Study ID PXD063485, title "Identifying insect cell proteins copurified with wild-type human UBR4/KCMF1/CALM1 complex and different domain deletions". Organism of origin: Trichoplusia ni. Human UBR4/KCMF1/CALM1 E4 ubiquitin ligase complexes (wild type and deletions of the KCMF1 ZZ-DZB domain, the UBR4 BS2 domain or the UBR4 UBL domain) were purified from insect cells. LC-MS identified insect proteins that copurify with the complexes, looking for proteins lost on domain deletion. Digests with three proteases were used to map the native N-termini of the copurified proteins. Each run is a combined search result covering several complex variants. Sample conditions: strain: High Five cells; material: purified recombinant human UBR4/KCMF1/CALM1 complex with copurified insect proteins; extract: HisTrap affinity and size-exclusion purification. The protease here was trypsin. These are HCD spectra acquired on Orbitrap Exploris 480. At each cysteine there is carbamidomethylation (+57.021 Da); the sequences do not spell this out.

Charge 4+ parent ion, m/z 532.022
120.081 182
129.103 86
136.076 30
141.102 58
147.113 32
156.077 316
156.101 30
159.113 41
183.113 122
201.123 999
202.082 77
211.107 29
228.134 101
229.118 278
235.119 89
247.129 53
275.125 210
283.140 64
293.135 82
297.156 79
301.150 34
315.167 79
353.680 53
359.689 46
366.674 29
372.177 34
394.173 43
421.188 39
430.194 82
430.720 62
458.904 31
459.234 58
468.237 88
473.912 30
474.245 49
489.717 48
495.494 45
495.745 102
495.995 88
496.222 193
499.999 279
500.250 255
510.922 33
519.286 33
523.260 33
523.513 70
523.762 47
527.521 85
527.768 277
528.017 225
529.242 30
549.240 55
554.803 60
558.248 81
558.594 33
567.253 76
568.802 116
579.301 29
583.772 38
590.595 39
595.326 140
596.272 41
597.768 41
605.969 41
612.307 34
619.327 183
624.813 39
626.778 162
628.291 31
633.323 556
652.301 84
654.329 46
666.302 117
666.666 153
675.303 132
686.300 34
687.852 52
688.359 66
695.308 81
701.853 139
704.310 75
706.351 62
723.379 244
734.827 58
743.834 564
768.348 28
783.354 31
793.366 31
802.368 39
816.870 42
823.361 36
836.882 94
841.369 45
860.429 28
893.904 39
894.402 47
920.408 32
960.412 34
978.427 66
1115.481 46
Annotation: 120.081: Imm-F | 129.103: y1-H2O | 136.076: Imm-Y | 147.113: y1 | 353.680: y5-NH3++ | 359.689: b6++ | 430.720: y6++ | 468.237: b12+++ | 510.922: b13+++ | 527.521: p-H2O++++ | 527.768: p-NH3++++ | 528.017: p-NH3++++ isotope | 568.802: b10++ | 595.326: y4 | 605.969: b15+++ | 624.813: b11-NH3++ | 633.323: b11++ | 701.853: b12++ | 706.351: y5-NH3 | 723.379: y5 | 860.429: y6
Ranked matches:
#1 FSRGNRFSIAEHQERYK [high]
Modifications: none | Molecular formula: C93H141N31O27 | Cleavages seen: 7 of 16 | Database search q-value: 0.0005 | Source protein: Transcription initiation factor TFIID subunit 1 (LOC113491941, A0A7E5V9L8) | Protein positions: 1050-1066 | Protein's organism: Trichoplusia ni | Measured neutral mass: 2124.059 Da | Residues whose order the peaks leave open: F1-R6, F7-A10, E14-R15